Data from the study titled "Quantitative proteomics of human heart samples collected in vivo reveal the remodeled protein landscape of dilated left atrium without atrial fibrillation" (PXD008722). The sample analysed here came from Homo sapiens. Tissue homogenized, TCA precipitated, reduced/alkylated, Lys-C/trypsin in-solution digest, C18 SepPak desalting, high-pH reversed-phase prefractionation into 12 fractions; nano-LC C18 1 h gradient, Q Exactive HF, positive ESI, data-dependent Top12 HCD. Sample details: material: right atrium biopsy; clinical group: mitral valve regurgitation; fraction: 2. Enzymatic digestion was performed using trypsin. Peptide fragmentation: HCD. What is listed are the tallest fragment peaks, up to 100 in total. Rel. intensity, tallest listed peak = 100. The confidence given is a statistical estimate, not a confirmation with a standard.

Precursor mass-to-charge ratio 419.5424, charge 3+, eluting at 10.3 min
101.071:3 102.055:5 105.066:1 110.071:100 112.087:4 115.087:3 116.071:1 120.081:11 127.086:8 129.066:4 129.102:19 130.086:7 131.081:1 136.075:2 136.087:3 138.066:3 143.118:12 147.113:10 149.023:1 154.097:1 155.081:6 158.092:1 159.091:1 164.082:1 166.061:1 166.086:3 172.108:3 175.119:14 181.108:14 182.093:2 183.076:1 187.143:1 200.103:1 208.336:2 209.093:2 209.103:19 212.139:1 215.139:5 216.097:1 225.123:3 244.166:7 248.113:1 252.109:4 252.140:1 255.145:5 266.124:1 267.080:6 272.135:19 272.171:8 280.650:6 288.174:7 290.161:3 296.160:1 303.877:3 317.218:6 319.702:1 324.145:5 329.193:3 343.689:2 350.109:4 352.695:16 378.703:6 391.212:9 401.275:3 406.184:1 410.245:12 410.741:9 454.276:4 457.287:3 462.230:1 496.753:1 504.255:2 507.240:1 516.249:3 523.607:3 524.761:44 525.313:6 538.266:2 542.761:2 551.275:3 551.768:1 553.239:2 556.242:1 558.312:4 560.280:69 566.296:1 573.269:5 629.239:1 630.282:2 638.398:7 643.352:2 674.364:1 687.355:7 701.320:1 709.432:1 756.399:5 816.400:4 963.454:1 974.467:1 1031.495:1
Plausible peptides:
  HAGGTEERFPR - 99%
Modified residues: none
Calculated monoisotopic mass: 1255.6058 Da
Intensity explained: 57%
Cleavages seen: 7 of 10
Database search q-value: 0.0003
Source protein: Alpha-protein kinase 2 (ALPK2, Q86TB3)
Residues: 1032-1042
Species: Homo sapiens
Order taken from the database: G4-E6, R8-F9
Matched peaks:
  101.071 AG-CO internal
  102.055 E immonium
  110.071 H immonium
  112.087 R-NH3 immonium
  120.081 F immonium
  129.066 AG internal
  158.092 y1-NH3
  175.119 y1
  181.108 a2
  209.103 b2
  216.097 GGT internal
  248.113 b3-H2O
  255.145 y2-NH3
  266.124 b3
  272.171 y2
  288.174 y4²⁺
  343.689 y5-H2O²⁺
  352.695 y5²⁺
  406.184 b5-H2O
  516.249 y9-NH3²⁺
  524.761 y9²⁺
  551.275 y10-H2O²⁺
  551.768 y10-NH3²⁺
  553.239 b6
  558.312 y4-NH3
  560.280 y10²⁺
  687.355 y5-NH3
  816.400 y6-NH3
  974.467 y8-NH3
  1031.495 y9-NH3
Likely co-fragmented peptide: QALAHGLK/2 at m/z 419.25, with y1 147.113, b2 200.103, y3 317.218, y4 454.276, y5 525.313, y6 638.398, y7 709.432